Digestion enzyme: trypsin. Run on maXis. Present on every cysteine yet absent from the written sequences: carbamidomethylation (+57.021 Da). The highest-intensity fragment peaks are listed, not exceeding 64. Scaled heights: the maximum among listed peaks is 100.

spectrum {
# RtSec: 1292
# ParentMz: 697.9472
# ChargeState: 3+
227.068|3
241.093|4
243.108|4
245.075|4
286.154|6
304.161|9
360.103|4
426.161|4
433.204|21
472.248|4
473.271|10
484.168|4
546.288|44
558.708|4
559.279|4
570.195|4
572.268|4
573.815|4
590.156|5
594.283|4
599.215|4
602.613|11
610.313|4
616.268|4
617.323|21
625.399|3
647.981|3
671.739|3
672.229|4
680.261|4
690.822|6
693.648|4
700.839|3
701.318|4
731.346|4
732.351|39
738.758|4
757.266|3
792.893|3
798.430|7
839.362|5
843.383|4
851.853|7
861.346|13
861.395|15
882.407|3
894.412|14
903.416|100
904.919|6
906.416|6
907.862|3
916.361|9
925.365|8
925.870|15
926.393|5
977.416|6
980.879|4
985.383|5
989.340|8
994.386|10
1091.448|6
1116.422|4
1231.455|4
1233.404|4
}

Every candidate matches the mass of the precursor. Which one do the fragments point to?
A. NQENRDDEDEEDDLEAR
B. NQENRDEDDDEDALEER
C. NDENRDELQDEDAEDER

NQENRDEDDDEDALEER, candidate B. Counting the matched b and y ions gives 5 for A, 12 for B and 1 for C.

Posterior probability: 0.99
Matched peaks:
y4+ 546.288
y6+ 732.351
y3+ 433.204
y5+ 617.323
y7+ 861.395
y15++ isotope 925.870
y15-H2O++ 916.361
y2+ 304.161
y15++ 925.365
y9+ 1091.448
y2-H2O+ 286.154
y7-H2O+ 843.383
y16-NH3++ 980.879
b10+ 1231.455
int. DED 360.103
b2+ 243.108
b11-NH3++ 672.229
b9+ 1116.422
b9++ 558.708
b11-H2O++ 671.739